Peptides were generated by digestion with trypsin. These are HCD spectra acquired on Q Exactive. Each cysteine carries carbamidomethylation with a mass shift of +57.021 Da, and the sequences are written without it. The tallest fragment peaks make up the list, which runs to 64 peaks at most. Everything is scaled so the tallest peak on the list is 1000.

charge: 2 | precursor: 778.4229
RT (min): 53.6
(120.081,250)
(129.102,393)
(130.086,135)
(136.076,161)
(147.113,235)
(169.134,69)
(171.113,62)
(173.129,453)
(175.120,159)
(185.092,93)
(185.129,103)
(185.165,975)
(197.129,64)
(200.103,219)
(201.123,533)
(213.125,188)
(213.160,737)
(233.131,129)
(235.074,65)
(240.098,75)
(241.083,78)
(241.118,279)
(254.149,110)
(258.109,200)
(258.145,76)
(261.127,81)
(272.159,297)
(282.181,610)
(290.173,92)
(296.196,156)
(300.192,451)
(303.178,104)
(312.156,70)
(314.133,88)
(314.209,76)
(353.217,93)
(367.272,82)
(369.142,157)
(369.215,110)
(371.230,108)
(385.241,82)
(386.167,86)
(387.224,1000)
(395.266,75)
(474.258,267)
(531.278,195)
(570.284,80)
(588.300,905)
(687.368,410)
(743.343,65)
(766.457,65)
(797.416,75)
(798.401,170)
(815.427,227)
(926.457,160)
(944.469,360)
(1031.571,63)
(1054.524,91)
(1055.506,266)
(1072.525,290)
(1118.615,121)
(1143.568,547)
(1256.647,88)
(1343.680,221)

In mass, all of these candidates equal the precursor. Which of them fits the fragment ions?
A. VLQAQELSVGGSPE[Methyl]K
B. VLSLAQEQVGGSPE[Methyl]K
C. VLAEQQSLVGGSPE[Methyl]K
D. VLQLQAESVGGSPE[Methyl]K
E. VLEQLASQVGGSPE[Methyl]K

Select B (VLSLAQEQVGGSPE[Methyl]K). How many b and y ions does each candidate match? 9 for A, 15 for B, 9 for C, 9 for D and 10 for E.

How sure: 0.90
Fragment annotation: y3+ = 387.224, a2+ = 185.165, y6+ = 588.300, b2+ = 213.160, b3-H2O+ = 282.181, y11+ = 1143.568, internal-LS = 201.123, internal-LS-CO = 173.129, b3+ = 300.192, y7+ = 687.368, y1-H2O+ = 129.102, y9+ = 944.469, y2-H2O+ = 272.159, y10+ = 1072.525, internal-PE[Methyl] = 241.118, y4+ = 474.258, y10-NH3+ = 1055.506, y1+ = 147.113, y8+ = 815.427, y13+ = 1343.680, internal-AQ = 200.103, internal-QE = 258.109, y5+ = 531.278, internal-PE[Methyl]-CO = 213.125, y8-NH3+ = 798.401, y9-H2O+ = 926.457, internal-LSL-H2O = 296.196, y1-NH3+ = 130.086, y3-H2O+ = 369.215, internal-LA = 185.129, internal-SP = 185.092, y2+ = 290.173, y10-H2O+ = 1054.524, y12+ = 1256.647, internal-QEQ = 386.167, y6-H2O+ = 570.284, internal-LSL = 314.209, b4-H2O+ = 395.266, y8-H2O+ = 797.416, internal-QE-H2O = 240.098